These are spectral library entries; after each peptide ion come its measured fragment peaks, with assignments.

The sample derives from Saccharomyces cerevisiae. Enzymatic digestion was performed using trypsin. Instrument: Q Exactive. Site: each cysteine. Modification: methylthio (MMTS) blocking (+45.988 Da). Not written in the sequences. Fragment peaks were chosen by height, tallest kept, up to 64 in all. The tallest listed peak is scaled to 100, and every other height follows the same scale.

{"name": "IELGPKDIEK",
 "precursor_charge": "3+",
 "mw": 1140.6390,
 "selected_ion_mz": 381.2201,
 "peaks": [[84.045,5.47,"Imm-E-H2O"],[84.081,22.66,"Imm-K-NH3"],[86.097,100.00,"Imm-L/I"],[102.055,10.38,"Imm-E"],[110.071,5.43],[116.070,3.92],[120.080,16.76],[129.102,23.89,"y1-H2O"],[130.086,15.83,"y1-NH3"],[136.075,8.84],[143.081,13.39],[145.060,3.82],[147.112,25.46,"y1"],[157.132,3.39],[159.091,2.31],[161.091,3.63],[170.059,3.08],[171.148,2.08],[173.055,4.63],[173.070,3.57],[175.118,4.86],[189.086,3.54],[191.084,8.40],[197.127,8.12],[201.122,4.43],[209.102,2.62],[215.138,24.99,"a2"],[219.078,3.30],[225.121,2.84,"b2-H2O"],[226.154,4.42,"internal PK"],[233.164,3.73],[240.133,2.96],[243.133,7.02,"b2"],[258.143,4.39,"y2-H2O"],[260.195,10.78],[272.170,2.92],[276.154,2.77,"y2"],[300.133,2.37],[347.227,4.20],[365.210,4.49,"y6^2"],[389.237,3.56,"y3"],[393.719,7.93,"y7^2"],[398.200,2.79,"internal GPKD"],[446.296,5.25],[450.262,7.33,"y8^2"],[460.310,3.62],[476.267,4.80],[496.260,2.43],[503.280,3.05],[504.264,4.15,"y4"],[505.778,8.06,"y9-H2O^2"],[511.287,4.11],[514.782,5.36,"y9^2"],[545.362,13.60],[573.395,6.73],[576.286,2.73],[589.354,3.25],[616.365,2.42],[622.317,4.72],[632.357,2.51,"y5"],[640.326,7.28],[729.410,3.16,"y6"],[753.412,3.84,"b7"],[786.431,10.81,"y7"]]}
ID confidence: almost certain, 99%

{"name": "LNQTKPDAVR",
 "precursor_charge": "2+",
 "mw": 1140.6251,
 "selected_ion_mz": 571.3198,
 "peaks": [[84.045,7.65,"Imm-Q-NH3"],[86.097,22.13,"Imm-L/I"],[101.071,11.85,"Imm-Q"],[129.102,27.00],[158.963,24.46],[175.119,11.36,"y1"],[228.134,8.39,"b2"],[243.108,6.83,"internal NQ"],[345.224,10.90,"y3"],[391.494,7.89],[554.306,7.68],[557.303,100.00,"y5"],[562.807,7.56,"precursor-NH3^2"],[685.394,30.57,"y6"],[786.437,38.65,"y7"]]}
ID confidence: almost certain, 99%

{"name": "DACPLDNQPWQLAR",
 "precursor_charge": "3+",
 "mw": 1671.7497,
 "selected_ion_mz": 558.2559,
 "peaks": [[120.081,100.00],[122.009,14.21],[129.102,21.46],[130.086,10.85],[136.075,12.74],[147.112,17.27],[157.132,7.66],[159.076,52.15,"a2"],[159.091,15.69,"Imm-W"],[175.118,30.44,"y1"],[180.980,12.19],[183.149,24.82],[187.071,44.12,"b2"],[187.143,48.88],[197.128,9.00],[207.113,10.71],[211.144,12.13],[214.930,11.06],[215.138,54.44],[228.984,9.84],[232.941,34.96],[234.937,26.64],[235.107,17.71],[244.165,10.51],[246.156,6.01,"y2"],[298.175,16.96],[298.935,5.58],[299.934,5.84],[308.922,22.56],[310.916,37.50],[311.983,10.35],[312.910,13.48],[316.186,17.80],[326.172,22.92,"internal PLD"],[330.905,10.74],[331.908,10.83],[332.903,10.45],[344.182,21.90],[348.917,25.20],[350.914,21.90],[359.241,17.82,"y3"],[376.149,11.14],[409.206,5.88],[411.259,11.67],[427.218,14.58],[440.214,9.47,"internal PLDN"],[444.904,9.21],[457.239,5.55],[470.274,5.67,"y4-NH3"],[487.298,38.38,"y4"],[490.886,8.13],[537.899,14.58],[538.895,20.79],[551.240,5.93],[568.271,12.41,"internal PLDNQ"],[626.436,21.73],[673.374,30.76,"y5"],[739.519,16.97],[766.358,23.02],[767.363,55.71],[770.431,99.80,"y6"],[880.447,29.64],[967.483,22.25],[1127.559,13.40,"y9"]]}
ID confidence: almost certain, 99%

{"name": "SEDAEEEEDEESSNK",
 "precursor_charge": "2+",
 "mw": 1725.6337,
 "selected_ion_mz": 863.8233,
 "peaks": [[129.102,15.12,"y1-H2O"],[154.049,13.24],[189.086,48.90,"a2"],[199.071,10.77,"b2-H2O"],[217.082,66.16,"b2"],[332.107,100.00,"b3"],[348.184,11.57,"y3"],[403.146,12.25,"b4"],[435.217,18.53,"y4"],[514.176,19.46,"b5-H2O"],[646.389,19.58],[726.362,13.18],[748.350,41.63],[808.329,51.27,"y7"],[937.376,39.58,"y8"],[978.400,12.62],[1066.415,52.64,"y9"],[1177.460,16.63,"y10-H2O"],[1195.453,70.95,"y10"],[1324.473,14.31],[1325.502,19.18],[1511.581,16.77]]}
ID confidence: almost certain, 99%

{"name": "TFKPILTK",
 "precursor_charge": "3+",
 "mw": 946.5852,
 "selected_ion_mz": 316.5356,
 "peaks": [[69.070,3.19],[70.066,15.56,"Imm-P"],[72.081,21.02],[74.060,33.06,"y1^2"],[84.045,30.30],[84.081,41.75,"Imm-K-NH3"],[86.097,53.66,"Imm-L/I"],[100.039,2.73],[101.071,4.97],[101.107,4.21,"Imm-K"],[102.055,1.63],[102.092,2.86],[109.101,4.23],[120.081,16.47,"Imm-F"],[129.066,1.58],[129.102,100.00,"y1-H2O"],[130.086,12.52,"y1-NH3"],[132.065,4.17],[136.075,49.51],[145.122,1.66],[147.044,1.68],[147.112,29.57,"y1"],[157.097,4.10],[167.105,6.27],[175.119,5.65],[183.149,12.52],[199.179,1.66],[203.117,3.76],[211.143,10.00],[215.139,3.33],[218.149,4.60],[221.128,11.81,"a2"],[222.089,4.89],[226.155,5.04],[230.149,2.96,"y2-H2O"],[240.098,3.96],[244.165,32.32],[248.160,15.08,"y2"],[249.159,18.42],[271.179,3.83],[276.171,6.11],[277.154,4.21],[280.183,3.39],[304.215,1.50],[311.244,5.29],[324.229,5.59,"internal PIL"],[339.239,1.55,"internal KPI"],[343.156,3.09],[357.249,12.62],[361.243,12.83,"y3"],[386.242,4.11],[391.197,3.93],[417.299,1.63],[425.275,2.59,"internal PILT"],[442.265,3.67],[458.312,2.78],[470.330,7.02],[474.327,2.88,"y4"],[507.288,2.73],[517.317,4.22],[530.381,2.83],[531.382,3.28],[553.368,1.68,"y5-H2O"],[571.379,30.13,"y5"]]}
ID confidence: almost certain, 99%